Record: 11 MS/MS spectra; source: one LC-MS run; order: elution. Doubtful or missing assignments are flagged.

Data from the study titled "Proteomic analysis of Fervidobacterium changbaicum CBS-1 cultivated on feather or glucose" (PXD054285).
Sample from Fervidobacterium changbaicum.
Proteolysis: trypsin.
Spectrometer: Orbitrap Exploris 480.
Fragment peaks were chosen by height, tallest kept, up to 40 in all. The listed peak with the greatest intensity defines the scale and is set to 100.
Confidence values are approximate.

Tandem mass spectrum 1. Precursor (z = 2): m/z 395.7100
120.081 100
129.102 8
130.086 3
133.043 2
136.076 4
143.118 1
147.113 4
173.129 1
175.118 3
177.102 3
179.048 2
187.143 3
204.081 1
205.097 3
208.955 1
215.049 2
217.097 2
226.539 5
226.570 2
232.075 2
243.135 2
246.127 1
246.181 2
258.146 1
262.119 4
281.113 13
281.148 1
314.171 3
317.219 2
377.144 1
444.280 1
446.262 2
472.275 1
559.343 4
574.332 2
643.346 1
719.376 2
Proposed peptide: AC[+57.0215]LEAVK
P(correct): 0.90
Precursor error: -0.0 ppm; Precursor neutral mass: 789.405 Da
Explained peaks:
120.081 100 ?
129.102 8 y1-H2O
130.086 3 y1-NH3
133.043 2 Imm-C(cam)
136.076 4 ?
143.118 1 ?
147.113 4 y1
173.129 1 ?
175.118 3 ?
177.102 3 ?
179.048 2 ?
187.143 3 ?
204.081 1 a2
205.097 3 ?
208.955 1 ?
215.049 2 ?
217.097 2 ?
226.539 5 ?
226.570 2 ?
232.075 2 b2
243.135 2 ?
246.127 1 ?
246.181 2 y2
258.146 1 ?
262.119 4 ?
281.113 13 ?
281.148 1 ?
314.171 3 ?
317.219 2 y3
377.144 1 ?
444.280 1 ?
446.262 2 y4
472.275 1 ?
559.343 4 y5
574.332 2 ?
643.346 1 ?
719.376 2 y6

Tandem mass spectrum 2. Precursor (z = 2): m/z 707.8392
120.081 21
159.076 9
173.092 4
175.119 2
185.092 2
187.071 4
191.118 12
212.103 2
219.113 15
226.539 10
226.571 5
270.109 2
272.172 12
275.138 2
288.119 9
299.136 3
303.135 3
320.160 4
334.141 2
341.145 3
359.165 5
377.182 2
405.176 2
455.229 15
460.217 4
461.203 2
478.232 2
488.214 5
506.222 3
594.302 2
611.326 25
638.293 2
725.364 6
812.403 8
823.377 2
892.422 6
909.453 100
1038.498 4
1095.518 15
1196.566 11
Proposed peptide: FATGEPSNPNQPR
P(correct): 0.99
Precursor error: +0.1 ppm; Precursor neutral mass: 1413.664 Da
Explained peaks:
120.081 21 Imm-F
159.076 9 TG internal
173.092 4 AT internal
175.119 2 y1
185.092 2 PS internal
187.071 4 GE internal
191.118 12 a2
212.103 2 NP internal
219.113 15 b2
226.539 10 ?
226.571 5 ?
270.109 2 TGE-H2O internal
272.172 12 y2
275.138 2 ?
288.119 9 TGE internal
299.136 3 PSN internal
303.135 3 ?
320.160 4 b3
334.141 2 ?
341.145 3 ?
359.165 5 ?
377.182 2 b4
405.176 2 ?
455.229 15 y8²⁺
460.217 4 ?
461.203 2 ?
478.232 2 a5
488.214 5 b5-H2O
506.222 3 b5
594.302 2 y5-NH3
611.326 25 y5
638.293 2 PSNPNQ internal
725.364 6 y6
812.403 8 y7
823.377 2 ?
892.422 6 y8-NH3
909.453 100 y8
1038.498 4 y9
1095.518 15 y10
1196.566 11 y11

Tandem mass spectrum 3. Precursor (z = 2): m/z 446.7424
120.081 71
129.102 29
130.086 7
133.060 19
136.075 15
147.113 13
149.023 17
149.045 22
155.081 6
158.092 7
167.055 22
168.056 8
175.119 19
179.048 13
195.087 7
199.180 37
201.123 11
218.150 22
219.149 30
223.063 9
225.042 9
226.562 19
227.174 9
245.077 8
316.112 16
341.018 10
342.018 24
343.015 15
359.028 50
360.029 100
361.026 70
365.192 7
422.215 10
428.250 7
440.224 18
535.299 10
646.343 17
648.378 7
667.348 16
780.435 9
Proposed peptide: FVDEAIAK
P(correct): 0.65
Precursor neutral mass: 891.470 Da
Explained peaks:
120.081 71 Imm-F
129.102 29 y1-H2O
130.086 7 y1-NH3
133.060 19 ?
136.075 15 ?
147.113 13 y1
149.023 17 ?
149.045 22 ?
155.081 6 ?
158.092 7 ?
167.055 22 ?
168.056 8 ?
175.119 19 ?
179.048 13 ?
195.087 7 ?
199.180 37 ?
201.123 11 y2-NH3
218.150 22 y2
219.149 30 a2
223.063 9 ?
225.042 9 ?
226.562 19 ?
227.174 9 ?
245.077 8 ?
316.112 16 DEA internal
341.018 10 ?
342.018 24 ?
343.015 15 ?
359.028 50 ?
360.029 100 ?
361.026 70 ?
365.192 7 ?
422.215 10 ?
428.250 7 ?
440.224 18 ?
535.299 10 ?
646.343 17 y6
648.378 7 ?
667.348 16 ?
780.435 9 ?

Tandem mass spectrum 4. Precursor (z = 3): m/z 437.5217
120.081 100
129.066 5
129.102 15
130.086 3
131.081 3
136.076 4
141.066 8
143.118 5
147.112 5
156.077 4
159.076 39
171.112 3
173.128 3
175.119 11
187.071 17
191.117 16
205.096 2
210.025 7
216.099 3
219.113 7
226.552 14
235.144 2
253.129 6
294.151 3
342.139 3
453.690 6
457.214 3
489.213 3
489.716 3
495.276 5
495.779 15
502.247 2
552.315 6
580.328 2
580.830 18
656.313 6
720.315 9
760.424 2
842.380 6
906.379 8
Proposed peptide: DAFAGESMAHM[+15.9949]K
P(correct): 0.95
Precursor error: +0.1 ppm; Precursor neutral mass: 1309.543 Da
Explained peaks:
120.081 100 Imm-F
129.066 5 AG internal
129.102 15 y1-H2O
130.086 3 y1-NH3
131.081 3 ?
136.076 4 ?
141.066 8 ?
143.118 5 ?
147.112 5 y1
156.077 4 ?
159.076 39 a2
171.112 3 ?
173.128 3 ?
175.119 11 ?
187.071 17 b2
191.117 16 AF-CO internal
205.096 2 ?
210.025 7 ?
216.099 3 ?
219.113 7 AF internal
226.552 14 ?
235.144 2 ?
253.129 6 ?
294.151 3 y2
342.139 3 ?
453.690 6 y8²⁺
457.214 3 y9-CH4SO²⁺
489.213 3 y9²⁺
489.716 3 y9²⁺ 13C
495.276 5 ?
495.779 15 ?
502.247 2 y4
552.315 6 ?
580.328 2 ?
580.830 18 ?
656.313 6 y6-CH4SO
720.315 9 y6
760.424 2 ?
842.380 6 y8-CH4SO
906.379 8 y8

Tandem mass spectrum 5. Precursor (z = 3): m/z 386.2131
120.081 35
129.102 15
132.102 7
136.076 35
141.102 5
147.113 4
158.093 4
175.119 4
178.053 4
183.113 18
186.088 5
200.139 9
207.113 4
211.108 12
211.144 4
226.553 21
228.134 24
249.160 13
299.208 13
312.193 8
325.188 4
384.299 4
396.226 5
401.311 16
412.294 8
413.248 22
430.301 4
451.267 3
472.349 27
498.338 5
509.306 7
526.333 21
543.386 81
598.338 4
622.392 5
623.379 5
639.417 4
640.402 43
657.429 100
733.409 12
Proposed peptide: YIFSEELKK
P(correct): 0.25
Precursor neutral mass: 1155.617 Da
Explained peaks:
120.081 35 Imm-F
129.102 15 y1-H2O
132.102 7 ?
136.076 35 Imm-Y
141.102 5 ?
147.113 4 y1
158.093 4 ?
175.119 4 ?
178.053 4 ?
183.113 18 ?
186.088 5 ?
200.139 9 ?
207.113 4 ?
211.108 12 ?
211.144 4 ?
226.553 21 ?
228.134 24 ?
249.160 13 a2
299.208 13 ?
312.193 8 ?
325.188 4 ?
384.299 4 ?
396.226 5 a3
401.311 16 ?
412.294 8 ?
413.248 22 ?
430.301 4 ?
451.267 3 ?
472.349 27 ?
498.338 5 ?
509.306 7 ?
526.333 21 ?
543.386 81 ?
598.338 4 ?
622.392 5 ?
623.379 5 ?
639.417 4 ?
640.402 43 ?
657.429 100 ?
733.409 12 y6

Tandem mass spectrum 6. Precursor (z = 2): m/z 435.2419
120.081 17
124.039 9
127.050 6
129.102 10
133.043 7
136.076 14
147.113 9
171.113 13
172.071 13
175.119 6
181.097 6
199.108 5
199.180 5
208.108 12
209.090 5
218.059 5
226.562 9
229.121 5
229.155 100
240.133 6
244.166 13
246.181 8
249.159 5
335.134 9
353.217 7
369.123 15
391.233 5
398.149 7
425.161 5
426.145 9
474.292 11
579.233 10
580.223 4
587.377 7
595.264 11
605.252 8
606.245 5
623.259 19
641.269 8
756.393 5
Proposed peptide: IFEYVAK
P(correct): 0.35
Precursor neutral mass: 868.469 Da
Explained peaks:
120.081 17 Imm-F
124.039 9 ?
127.050 6 ?
129.102 10 y1-H2O
133.043 7 ?
136.076 14 Imm-Y
147.113 9 y1
171.113 13 ?
172.071 13 ?
175.119 6 ?
181.097 6 ?
199.108 5 ?
199.180 5 ?
208.108 12 ?
209.090 5 ?
218.059 5 ?
226.562 9 ?
229.121 5 ?
229.155 100 ?
240.133 6 ?
244.166 13 ?
246.181 8 ?
249.159 5 ?
335.134 9 ?
353.217 7 ?
369.123 15 ?
391.233 5 ?
398.149 7 ?
425.161 5 ?
426.145 9 ?
474.292 11 ?
579.233 10 ?
580.223 4 ?
587.377 7 ?
595.264 11 ?
605.252 8 ?
606.245 5 ?
623.259 19 ?
641.269 8 ?
756.393 5 y6

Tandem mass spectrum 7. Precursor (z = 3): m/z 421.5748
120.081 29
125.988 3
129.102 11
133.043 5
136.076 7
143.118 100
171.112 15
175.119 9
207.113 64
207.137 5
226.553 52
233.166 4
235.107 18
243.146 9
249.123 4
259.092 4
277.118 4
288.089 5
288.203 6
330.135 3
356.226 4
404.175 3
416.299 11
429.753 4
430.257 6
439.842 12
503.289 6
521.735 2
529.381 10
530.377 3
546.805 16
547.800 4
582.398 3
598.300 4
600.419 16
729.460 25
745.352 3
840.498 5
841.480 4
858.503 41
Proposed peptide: GISFEEALKLR
P(correct): 0.99
Precursor error: -0.4 ppm; Precursor neutral mass: 1261.703 Da
Explained peaks:
120.081 29 Imm-F
125.988 3 ?
129.102 11 ?
133.043 5 ?
136.076 7 ?
143.118 100 a2
171.112 15 b2
175.119 9 y1
207.113 64 SF-CO internal
207.137 5 ?
226.553 52 ?
233.166 4 ?
235.107 18 SF internal
243.146 9 ?
249.123 4 FE-CO internal
259.092 4 EE internal
277.118 4 FE internal
288.089 5 ?
288.203 6 y2
330.135 3 ?
356.226 4 y6-H2O²⁺
404.175 3 ?
416.299 11 y3
429.753 4 y7²⁺
430.257 6 ?
439.842 12 ?
503.289 6 y8²⁺
521.735 2 ?
529.381 10 y4
530.377 3 ?
546.805 16 y9²⁺
547.800 4 ?
582.398 3 ?
598.300 4 ?
600.419 16 y5
729.460 25 y6
745.352 3 ?
840.498 5 y7-H2O
841.480 4 y7-NH3
858.503 41 y7

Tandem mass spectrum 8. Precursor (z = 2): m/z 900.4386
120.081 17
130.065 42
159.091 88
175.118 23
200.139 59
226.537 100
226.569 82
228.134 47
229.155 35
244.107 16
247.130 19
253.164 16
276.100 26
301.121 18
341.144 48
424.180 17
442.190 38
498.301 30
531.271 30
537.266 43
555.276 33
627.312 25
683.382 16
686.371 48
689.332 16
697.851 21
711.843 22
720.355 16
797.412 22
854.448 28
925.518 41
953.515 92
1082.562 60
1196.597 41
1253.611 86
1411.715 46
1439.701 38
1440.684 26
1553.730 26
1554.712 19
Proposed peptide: LRIDNANGVENGWNID
P(correct): 0.99
Precursor error: +1.6 ppm; Precursor neutral mass: 1798.863 Da
Explained peaks:
120.081 17 ?
130.065 42 ?
159.091 88 Imm-W
175.118 23 ?
200.139 59 NI-CO internal
226.537 100 ?
226.569 82 ?
228.134 47 NI internal
229.155 35 ?
244.107 16 GW internal
247.130 19 y2
253.164 16 b2-NH3
276.100 26 ?
301.121 18 ?
341.144 48 ?
424.180 17 ?
442.190 38 ?
498.301 30 b4
531.271 30 ?
537.266 43 ?
555.276 33 ?
627.312 25 b12²⁺
683.382 16 b6
686.371 48 ?
689.332 16 ?
697.851 21 ?
711.843 22 b13-NH3²⁺
720.355 16 b13²⁺
797.412 22 b7
854.448 28 b8
925.518 41 a9
953.515 92 b9
1082.562 60 b10
1196.597 41 b11
1253.611 86 b12
1411.715 46 a13
1439.701 38 b13
1440.684 26 ?
1553.730 26 b14
1554.712 19 ?

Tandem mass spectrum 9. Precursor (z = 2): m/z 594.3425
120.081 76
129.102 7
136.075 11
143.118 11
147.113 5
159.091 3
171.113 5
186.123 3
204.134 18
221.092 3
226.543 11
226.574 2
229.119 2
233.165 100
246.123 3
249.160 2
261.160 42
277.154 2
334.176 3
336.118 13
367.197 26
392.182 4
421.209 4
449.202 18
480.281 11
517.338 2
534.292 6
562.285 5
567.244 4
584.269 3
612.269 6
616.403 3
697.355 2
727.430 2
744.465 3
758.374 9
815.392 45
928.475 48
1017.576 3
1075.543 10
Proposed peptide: GISWQVSLLGK
P(correct): 0.90
Precursor error: -0.5 ppm; Precursor neutral mass: 1186.670 Da
Explained peaks:
120.081 76 ?
129.102 7 y1-H2O
136.075 11 ?
143.118 11 a2
147.113 5 y1
159.091 3 Imm-W
171.113 5 b2
186.123 3 y2-H2O
204.134 18 y2
221.092 3 ?
226.543 11 ?
226.574 2 ?
229.119 2 ?
233.165 100 ?
246.123 3 ?
249.160 2 ?
261.160 42 ?
277.154 2 ?
334.176 3 ?
336.118 13 ?
367.197 26 ?
392.182 4 ?
421.209 4 ?
449.202 18 ?
480.281 11 ?
517.338 2 y5
534.292 6 ?
562.285 5 ?
567.244 4 ?
584.269 3 ?
612.269 6 ?
616.403 3 y6
697.355 2 ?
727.430 2 y7-NH3
744.465 3 y7
758.374 9 b7
815.392 45 ?
928.475 48 ?
1017.576 3 y9
1075.543 10 ?

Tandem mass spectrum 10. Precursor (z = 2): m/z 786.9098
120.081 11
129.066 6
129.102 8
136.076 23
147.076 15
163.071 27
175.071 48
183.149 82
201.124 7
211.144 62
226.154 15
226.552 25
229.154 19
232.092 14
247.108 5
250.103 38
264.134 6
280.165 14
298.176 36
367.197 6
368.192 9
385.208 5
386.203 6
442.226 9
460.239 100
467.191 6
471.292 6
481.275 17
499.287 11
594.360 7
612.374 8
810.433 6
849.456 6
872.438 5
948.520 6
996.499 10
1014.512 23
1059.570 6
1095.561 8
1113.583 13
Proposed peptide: QYGYLVTFM[+15.9949]PKPL
P(correct): 0.55
Precursor neutral mass: 1571.805 Da
Explained peaks:
120.081 11 Imm-F
129.066 6 ?
129.102 8 ?
136.076 23 Imm-Y
147.076 15 ?
163.071 27 ?
175.071 48 ?
183.149 82 ?
201.124 7 ?
211.144 62 y2-H2O
226.154 15 ?
226.552 25 ?
229.154 19 y2
232.092 14 ?
247.108 5 ?
250.103 38 ?
264.134 6 a2
280.165 14 ?
298.176 36 ?
367.197 6 ?
368.192 9 ?
385.208 5 ?
386.203 6 ?
442.226 9 ?
460.239 100 ?
467.191 6 ?
471.292 6 ?
481.275 17 ?
499.287 11 ?
594.360 7 ?
612.374 8 ?
810.433 6 ?
849.456 6 y7
872.438 5 ?
948.520 6 y8
996.499 10 ?
1014.512 23 ?
1059.570 6 ?
1095.561 8 ?
1113.583 13 ?

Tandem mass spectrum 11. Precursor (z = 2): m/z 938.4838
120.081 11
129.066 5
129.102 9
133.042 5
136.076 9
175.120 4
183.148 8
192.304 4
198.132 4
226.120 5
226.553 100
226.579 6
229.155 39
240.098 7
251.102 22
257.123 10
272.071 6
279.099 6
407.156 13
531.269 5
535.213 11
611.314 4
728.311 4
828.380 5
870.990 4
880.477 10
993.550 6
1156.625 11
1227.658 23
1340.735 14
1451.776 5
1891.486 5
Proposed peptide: DYQQIAYIFSEELKK at M+1
P(correct): 0.99
Precursor neutral mass: 1874.953 Da (M+1 peak)
Explained peaks:
120.081 11 Imm-F
129.066 5 ?
129.102 9 y1-H2O
133.042 5 ?
136.076 9 Imm-Y
175.120 4 ?
183.148 8 ?
192.304 4 ?
198.132 4 ?
226.120 5 ?
226.553 100 ?
226.579 6 ?
229.155 39 ?
240.098 7 ?
251.102 22 a2
257.123 10 ?
272.071 6 ?
279.099 6 b2
407.156 13 b3
531.269 5 ?
535.213 11 b4
611.314 4 ?
728.311 4 ?
828.380 5 ?
870.990 4 ?
880.477 10 y7
993.550 6 y8
1156.625 11 y9
1227.658 23 y10
1340.735 14 y11
1451.776 5 y12-NH3
1891.486 5 ?